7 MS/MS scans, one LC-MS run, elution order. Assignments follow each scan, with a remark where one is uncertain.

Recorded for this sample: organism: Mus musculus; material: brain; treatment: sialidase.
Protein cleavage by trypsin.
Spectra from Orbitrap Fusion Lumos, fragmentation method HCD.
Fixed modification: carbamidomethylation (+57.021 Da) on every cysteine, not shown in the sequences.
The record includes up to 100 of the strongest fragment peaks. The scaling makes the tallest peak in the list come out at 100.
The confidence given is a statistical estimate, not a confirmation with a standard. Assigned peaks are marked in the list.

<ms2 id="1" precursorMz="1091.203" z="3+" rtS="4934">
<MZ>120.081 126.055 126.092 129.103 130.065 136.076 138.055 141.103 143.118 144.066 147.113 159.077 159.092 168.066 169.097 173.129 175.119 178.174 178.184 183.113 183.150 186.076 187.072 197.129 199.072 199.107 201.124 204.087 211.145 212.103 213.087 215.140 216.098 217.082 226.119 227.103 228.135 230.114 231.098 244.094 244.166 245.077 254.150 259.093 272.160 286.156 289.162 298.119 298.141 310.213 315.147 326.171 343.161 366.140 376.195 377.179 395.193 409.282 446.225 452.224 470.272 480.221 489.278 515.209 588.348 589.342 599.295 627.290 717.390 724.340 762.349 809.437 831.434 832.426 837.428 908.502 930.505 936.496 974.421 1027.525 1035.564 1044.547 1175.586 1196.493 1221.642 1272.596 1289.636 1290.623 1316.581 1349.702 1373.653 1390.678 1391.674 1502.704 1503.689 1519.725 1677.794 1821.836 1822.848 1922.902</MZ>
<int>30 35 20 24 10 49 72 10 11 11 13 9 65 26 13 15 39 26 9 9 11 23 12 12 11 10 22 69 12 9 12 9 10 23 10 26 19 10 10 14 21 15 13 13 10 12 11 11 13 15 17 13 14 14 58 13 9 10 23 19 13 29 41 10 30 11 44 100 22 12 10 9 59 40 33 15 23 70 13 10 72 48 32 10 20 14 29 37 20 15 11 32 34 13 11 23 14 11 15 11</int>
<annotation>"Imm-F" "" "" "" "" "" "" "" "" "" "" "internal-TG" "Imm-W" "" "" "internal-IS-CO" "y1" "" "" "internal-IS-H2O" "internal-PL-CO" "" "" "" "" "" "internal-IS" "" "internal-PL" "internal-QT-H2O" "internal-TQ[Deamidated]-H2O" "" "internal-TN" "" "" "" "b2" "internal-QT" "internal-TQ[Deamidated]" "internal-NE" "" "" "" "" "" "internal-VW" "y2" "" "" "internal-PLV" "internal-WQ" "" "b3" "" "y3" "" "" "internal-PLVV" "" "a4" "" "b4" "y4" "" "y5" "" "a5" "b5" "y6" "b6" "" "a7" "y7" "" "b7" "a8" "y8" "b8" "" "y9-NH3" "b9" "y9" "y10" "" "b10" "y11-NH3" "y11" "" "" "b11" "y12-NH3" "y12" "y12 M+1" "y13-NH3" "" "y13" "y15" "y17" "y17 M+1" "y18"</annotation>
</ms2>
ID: LNDHFPLVVWQTGSGTQ[Deamidated]TNMNVNEVISNR
Estimated probability: 85%
Next best: LNDHFPLVVWQTGSGTQTN[Deamidated]MNVNEVISNR (confidence 10%)
Measured neutral mass: 3270.587 Da

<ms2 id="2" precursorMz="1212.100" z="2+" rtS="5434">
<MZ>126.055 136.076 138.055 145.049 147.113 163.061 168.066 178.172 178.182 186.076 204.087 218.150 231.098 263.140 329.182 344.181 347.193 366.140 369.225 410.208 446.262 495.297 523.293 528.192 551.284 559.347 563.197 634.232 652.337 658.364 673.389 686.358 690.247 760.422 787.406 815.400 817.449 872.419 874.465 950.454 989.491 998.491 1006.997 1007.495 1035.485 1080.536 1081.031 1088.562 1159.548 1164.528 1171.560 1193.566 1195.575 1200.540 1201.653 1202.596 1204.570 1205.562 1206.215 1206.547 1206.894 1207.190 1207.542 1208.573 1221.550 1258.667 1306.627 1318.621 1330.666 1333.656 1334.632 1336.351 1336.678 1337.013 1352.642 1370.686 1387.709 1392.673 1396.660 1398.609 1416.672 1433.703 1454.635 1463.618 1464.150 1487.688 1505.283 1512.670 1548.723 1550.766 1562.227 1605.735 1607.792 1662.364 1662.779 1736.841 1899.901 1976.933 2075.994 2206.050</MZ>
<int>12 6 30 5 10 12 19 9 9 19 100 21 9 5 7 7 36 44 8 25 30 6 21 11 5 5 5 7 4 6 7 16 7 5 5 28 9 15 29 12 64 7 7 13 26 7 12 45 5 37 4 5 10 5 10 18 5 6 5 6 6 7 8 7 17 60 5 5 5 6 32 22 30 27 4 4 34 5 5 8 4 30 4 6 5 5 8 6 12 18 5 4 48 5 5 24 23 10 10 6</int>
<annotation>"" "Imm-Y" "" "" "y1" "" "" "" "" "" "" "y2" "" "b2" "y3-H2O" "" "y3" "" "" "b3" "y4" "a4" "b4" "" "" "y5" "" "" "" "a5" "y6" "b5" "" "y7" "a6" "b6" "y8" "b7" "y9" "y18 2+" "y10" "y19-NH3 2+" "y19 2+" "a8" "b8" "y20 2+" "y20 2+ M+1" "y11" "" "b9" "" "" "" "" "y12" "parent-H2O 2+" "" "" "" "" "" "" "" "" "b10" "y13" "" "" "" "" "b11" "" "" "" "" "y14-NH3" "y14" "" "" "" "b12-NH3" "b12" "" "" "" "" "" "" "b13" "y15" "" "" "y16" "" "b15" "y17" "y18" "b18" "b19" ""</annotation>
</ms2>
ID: VYFIYEGYQ[Deamidated]GLVDGGSNIVEAK selected as M+1
Estimated probability: 90%
Measured neutral mass: 2422.185 Da (M+1 peak)

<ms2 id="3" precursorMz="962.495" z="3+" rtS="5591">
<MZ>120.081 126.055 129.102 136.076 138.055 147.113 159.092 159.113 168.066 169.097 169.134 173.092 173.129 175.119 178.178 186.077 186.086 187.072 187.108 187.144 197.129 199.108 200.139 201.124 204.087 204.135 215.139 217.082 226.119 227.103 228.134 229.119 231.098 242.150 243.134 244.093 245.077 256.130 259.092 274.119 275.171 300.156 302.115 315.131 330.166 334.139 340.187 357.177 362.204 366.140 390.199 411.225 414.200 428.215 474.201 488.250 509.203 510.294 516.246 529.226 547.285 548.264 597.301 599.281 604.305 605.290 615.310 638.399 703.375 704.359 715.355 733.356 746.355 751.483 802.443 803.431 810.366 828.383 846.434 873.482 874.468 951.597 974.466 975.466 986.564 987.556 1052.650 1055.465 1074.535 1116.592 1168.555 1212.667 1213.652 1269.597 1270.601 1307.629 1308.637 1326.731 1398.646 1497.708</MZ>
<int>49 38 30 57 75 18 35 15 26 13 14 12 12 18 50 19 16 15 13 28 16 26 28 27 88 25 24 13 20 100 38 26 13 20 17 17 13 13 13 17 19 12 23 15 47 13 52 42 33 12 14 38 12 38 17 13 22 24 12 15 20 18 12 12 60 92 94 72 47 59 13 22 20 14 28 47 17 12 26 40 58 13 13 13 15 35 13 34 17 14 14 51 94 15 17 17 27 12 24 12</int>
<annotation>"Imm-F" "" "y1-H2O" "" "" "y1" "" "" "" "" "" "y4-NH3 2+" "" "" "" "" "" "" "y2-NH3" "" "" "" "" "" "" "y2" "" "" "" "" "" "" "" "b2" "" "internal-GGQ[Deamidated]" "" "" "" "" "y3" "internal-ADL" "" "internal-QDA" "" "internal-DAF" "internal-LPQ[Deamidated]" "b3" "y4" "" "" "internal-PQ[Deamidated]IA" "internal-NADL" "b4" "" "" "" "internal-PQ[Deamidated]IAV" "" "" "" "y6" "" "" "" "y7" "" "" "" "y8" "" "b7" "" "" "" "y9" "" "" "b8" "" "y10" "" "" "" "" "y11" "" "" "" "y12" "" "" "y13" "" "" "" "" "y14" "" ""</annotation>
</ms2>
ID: LQDAFSAIGQNADLDLPQ[Deamidated]IAVVGGQ[Deamidated]SAGK
Estimated probability: 80%
Next best: LQDAFSAIGQ[Deamidated]NADLDLPQ[Deamidated]IAVVGGQSAGK (confidence 5%)
Measured neutral mass: 2884.463 Da

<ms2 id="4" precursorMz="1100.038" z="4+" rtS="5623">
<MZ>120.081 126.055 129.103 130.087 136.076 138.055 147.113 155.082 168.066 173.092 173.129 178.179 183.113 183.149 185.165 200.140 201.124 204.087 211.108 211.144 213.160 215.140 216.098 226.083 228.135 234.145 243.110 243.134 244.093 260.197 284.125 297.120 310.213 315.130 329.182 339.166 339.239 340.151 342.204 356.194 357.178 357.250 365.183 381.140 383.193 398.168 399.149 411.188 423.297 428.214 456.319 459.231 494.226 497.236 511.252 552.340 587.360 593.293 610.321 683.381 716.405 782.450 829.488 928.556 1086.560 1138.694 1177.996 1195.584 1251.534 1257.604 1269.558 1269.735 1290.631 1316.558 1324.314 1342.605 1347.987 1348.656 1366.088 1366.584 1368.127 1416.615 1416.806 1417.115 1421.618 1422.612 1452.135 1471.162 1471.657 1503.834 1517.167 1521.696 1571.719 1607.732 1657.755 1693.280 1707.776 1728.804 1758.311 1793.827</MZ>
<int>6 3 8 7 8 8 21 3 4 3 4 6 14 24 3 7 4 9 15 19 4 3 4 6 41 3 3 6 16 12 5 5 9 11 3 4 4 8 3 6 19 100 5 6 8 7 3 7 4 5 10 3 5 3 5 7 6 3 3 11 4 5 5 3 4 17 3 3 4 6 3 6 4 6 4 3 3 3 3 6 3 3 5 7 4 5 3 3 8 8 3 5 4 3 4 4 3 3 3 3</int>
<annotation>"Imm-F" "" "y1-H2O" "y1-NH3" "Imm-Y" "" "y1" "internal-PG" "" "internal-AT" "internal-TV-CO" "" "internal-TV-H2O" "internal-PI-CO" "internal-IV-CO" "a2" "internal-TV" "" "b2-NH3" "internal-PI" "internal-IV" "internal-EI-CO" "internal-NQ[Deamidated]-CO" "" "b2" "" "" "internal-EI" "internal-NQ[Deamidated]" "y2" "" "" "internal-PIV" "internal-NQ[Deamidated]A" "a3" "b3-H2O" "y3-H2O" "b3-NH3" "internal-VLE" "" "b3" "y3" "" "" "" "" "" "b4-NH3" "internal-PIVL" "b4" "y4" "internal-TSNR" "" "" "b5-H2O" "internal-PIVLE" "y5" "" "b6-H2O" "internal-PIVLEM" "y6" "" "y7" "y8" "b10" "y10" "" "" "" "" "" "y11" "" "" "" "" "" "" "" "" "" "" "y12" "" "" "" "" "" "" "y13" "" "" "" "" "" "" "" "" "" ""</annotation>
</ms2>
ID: LNQ[Deamidated]ATVTSNRPGLFYGQCSEICGSNHSFMPIVLEMVPLK selected as M+1
Estimated probability: 30%
Next best: LNQ[Deamidated]ATVTSN[Deamidated]RPGLFYGQCSEICGSNHSFMPIVLEMVPLK (confidence 25%); LNQ[Deamidated]ATVTSNRPGLFYGQ[Deamidated]CSEICGSNHSFMPIVLEMVPLK (confidence 20%); LNQ[Deamidated]ATVTSNRPGLFYGQCSEICGSN[Deamidated]HSFMPIVLEMVPLK (confidence 10%)
Measured neutral mass: 4396.123 Da (M+1 peak)

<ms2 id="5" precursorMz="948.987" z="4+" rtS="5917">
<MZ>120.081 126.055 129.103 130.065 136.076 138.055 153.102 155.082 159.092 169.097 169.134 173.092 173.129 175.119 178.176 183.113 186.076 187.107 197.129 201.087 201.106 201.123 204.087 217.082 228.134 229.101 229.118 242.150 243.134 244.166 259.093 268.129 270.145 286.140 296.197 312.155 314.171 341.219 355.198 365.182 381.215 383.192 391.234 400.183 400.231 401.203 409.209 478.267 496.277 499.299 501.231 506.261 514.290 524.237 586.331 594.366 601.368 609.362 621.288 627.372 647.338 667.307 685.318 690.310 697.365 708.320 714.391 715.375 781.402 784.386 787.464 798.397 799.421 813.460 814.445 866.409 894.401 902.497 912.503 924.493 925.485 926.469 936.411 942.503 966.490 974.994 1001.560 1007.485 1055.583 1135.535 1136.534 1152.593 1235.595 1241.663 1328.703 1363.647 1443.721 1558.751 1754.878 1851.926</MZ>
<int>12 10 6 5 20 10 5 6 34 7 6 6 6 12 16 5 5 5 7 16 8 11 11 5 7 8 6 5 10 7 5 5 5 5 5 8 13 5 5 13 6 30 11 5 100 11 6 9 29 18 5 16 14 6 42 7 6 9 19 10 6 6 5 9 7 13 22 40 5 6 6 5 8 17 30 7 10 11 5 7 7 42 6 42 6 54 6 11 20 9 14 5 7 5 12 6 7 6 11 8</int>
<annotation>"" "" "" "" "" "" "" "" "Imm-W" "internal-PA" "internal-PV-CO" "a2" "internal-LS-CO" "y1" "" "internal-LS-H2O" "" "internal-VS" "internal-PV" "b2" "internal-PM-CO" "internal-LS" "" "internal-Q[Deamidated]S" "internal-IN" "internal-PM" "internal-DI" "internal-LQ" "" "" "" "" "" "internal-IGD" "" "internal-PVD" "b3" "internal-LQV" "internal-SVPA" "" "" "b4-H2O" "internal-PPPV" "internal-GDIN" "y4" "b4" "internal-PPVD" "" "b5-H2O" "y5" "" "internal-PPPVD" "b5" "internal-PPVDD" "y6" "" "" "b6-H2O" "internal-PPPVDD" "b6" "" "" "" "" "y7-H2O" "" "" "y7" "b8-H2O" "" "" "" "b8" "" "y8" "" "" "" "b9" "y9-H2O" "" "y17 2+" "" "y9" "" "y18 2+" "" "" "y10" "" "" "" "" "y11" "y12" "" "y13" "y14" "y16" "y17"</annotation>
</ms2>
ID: EALSIIGDINTTTVSTPMPPPVDDSWLQVQ[Deamidated]SVPAGR
Estimated probability: 70%
Next best: EALSIIGDINTTTVSTPMPPPVDDSWLQ[Deamidated]VQSVPAGR (confidence 30%)
Measured neutral mass: 3791.919 Da

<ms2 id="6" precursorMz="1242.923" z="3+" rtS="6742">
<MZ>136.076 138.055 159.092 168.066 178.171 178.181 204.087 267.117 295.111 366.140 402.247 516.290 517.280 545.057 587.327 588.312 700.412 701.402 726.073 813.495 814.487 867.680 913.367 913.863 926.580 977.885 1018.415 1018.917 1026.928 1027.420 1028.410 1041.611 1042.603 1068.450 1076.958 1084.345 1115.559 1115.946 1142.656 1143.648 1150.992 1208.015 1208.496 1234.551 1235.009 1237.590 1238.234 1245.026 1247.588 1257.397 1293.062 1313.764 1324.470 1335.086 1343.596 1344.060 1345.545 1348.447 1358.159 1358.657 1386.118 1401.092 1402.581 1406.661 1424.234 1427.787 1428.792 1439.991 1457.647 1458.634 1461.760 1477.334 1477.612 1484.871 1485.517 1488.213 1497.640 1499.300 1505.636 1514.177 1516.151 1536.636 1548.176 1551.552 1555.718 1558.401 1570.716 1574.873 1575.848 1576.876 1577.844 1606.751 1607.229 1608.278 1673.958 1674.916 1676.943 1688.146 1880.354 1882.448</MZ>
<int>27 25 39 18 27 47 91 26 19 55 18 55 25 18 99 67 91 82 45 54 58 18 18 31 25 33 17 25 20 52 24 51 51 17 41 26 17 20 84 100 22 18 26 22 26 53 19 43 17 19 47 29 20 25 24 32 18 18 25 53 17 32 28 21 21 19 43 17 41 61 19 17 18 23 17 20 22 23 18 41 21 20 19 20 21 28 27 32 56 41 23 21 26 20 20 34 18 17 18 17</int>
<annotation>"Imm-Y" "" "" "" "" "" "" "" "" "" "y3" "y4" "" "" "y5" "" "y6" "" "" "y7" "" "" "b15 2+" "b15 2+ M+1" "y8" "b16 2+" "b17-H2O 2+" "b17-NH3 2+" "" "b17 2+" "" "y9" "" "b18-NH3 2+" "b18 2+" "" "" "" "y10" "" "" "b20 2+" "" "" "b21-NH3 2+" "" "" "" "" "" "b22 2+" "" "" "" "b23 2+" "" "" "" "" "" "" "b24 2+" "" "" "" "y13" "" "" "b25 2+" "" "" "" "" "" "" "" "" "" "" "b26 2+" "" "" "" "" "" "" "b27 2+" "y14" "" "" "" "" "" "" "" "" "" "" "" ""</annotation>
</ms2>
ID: EIYCHMTCATDTN[Deamidated]NIQ[Deamidated]VVFDAVTDIIIANNLR
Estimated probability: 35%
Next best: EIYCHMTCATDTNN[Deamidated]IQ[Deamidated]VVFDAVTDIIIANNLR (confidence 25%); EIYCHMTCATDTN[Deamidated]N[Deamidated]IQVVFDAVTDIIIANNLR (confidence 15%)
Measured neutral mass: 3725.747 Da

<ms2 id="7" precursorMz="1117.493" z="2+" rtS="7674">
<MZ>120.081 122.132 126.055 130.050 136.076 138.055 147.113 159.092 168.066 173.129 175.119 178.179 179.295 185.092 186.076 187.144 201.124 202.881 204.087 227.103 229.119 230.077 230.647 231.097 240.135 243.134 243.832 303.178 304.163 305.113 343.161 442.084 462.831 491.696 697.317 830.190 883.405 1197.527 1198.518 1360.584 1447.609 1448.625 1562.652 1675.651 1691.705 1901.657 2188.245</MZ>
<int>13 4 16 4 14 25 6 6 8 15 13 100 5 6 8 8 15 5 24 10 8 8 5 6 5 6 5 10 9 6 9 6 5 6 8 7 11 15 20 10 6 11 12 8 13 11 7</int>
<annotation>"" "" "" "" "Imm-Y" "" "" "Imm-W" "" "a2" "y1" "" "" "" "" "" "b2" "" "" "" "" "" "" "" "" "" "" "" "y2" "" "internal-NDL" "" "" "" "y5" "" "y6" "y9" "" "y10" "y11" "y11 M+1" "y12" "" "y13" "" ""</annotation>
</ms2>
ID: TVNDLEDSYGQQ[Deamidated]WTYEQ[Deamidated]R
Estimated probability: 45%
Next best: TVNDLEDSYGQ[Deamidated]QWTYEQ[Deamidated]R (confidence 45%)
Measured neutral mass: 2232.971 Da